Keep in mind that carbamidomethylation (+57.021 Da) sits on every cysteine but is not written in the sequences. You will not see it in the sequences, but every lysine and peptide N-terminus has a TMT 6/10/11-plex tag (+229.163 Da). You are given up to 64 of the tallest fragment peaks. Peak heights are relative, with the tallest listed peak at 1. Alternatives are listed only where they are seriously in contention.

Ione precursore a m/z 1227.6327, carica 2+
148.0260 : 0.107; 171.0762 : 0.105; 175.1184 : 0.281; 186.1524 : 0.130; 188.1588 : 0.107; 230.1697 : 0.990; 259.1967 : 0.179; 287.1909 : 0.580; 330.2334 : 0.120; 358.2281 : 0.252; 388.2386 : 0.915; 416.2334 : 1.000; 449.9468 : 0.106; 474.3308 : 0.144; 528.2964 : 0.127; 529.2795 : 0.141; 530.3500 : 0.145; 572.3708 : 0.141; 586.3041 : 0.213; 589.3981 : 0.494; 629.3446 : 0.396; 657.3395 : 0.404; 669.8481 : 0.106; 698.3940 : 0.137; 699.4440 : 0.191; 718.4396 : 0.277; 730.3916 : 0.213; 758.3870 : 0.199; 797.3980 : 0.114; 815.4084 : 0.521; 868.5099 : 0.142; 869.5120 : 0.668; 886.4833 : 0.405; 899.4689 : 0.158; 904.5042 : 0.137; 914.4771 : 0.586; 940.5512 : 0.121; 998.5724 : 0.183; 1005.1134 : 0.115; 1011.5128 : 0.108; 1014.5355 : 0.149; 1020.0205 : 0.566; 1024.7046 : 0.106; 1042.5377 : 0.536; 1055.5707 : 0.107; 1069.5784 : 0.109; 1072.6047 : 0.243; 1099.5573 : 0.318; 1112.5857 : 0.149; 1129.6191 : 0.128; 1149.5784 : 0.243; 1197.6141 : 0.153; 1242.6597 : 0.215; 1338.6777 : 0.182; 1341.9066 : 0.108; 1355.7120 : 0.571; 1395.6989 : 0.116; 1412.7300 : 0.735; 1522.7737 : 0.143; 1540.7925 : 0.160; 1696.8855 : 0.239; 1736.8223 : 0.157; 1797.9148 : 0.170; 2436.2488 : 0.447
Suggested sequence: GEP[+15.9949]GATGVQGP[+15.9949]P[+15.9949]GPAGEEGKR (90%)
Modifications: oxidation on P3, oxidation on P11 and oxidation on P12 | Elemental formula: C97[13C]8H170N28[15N]2O37 | Calculated mass: 2453.2552 Da | Error: -1.8 ppm | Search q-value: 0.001 | Measured neutral mass: 2453.251 Da | Order not shown by the fragments: G13-A15, G16-E17, G19-K20
Peaks accounted for: 416.2334 (b_2), 230.1697 (intact tag), 388.2386 (a_2), 1412.7300 (y_12), 914.4771 (b_8), 287.1909 (b_1), 1355.7120 (y_11), 1020.0205 (y_19++), 1042.5377 (b_9), 815.4084 (b_7), 589.3981 (y_3), 886.4833 (a_8), 657.3395 (b_5), 629.3446 (a_5), 1099.5573 (b_10), 175.1184 (y_1), 718.4396 (y_4), 1696.8855 (y_15), 1242.6597 (y_10), 586.3041 (b_4), 730.3916 (a_6), 758.3870 (b_6), 1338.6777 (y_11-NH3), 259.1967 (a_1), 1797.9148 (y_16), 1540.7925 (y_13), 899.4689 (y_16++), 1736.8223 (b_17), 1112.5857 (y_9-NH3), 1014.5355 (a_9), 1522.7737 (y_13-H2O), 529.2795 (b_3), 572.3708 (y_3-NH3), 904.5042 (y_6), 1129.6191 (y_9), 1395.6989 (y_12-NH3), 797.3980 (b_7-H2O), 1011.5128 (y_19-NH3++), 1055.5707 (y_8-NH3), 669.8481 (y_11-NH3++), 171.0762 (int(P[+15.9949]G))

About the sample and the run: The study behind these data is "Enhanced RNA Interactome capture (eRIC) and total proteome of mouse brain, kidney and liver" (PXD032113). The sample is from Mus musculus. Conditions of this sample: strain: C57BL/6J; genotype: wild type. Digestion of the proteins employed trypsin. Data were collected on Orbitrap Fusion Lumos.